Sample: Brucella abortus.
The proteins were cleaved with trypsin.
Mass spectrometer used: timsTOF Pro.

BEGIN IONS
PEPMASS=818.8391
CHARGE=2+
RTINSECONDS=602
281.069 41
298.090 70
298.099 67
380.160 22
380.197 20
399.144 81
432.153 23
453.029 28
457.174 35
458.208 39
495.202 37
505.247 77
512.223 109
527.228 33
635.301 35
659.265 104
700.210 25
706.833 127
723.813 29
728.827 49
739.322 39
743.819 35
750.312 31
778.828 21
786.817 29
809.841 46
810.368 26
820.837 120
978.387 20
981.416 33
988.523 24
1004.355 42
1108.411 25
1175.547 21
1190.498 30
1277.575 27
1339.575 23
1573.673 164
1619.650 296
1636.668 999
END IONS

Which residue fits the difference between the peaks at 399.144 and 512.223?
It works out to 113.079, which fits leucine or isoleucine (L/I) (residue mass 113.084).

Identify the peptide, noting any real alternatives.
1. C(+57.02)HTIM(+15.99)NC(+57.02)AQTC(+57.02)PK 99%

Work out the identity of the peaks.
p 1636.668
b4 512.223
b5 659.265
b3 399.144
y4 505.247
b2 298.099
p-H2O^2 809.841
b8 1004.355
y9-NH3 1108.411
y11 1339.575

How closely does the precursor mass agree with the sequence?
A theoretical m/z of 818.8386 puts the error at +0.6 ppm.

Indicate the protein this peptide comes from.
Succinate dehydrogenase iron-sulfur subunit (sdhB, Q57AZ5), residues 227 to 239.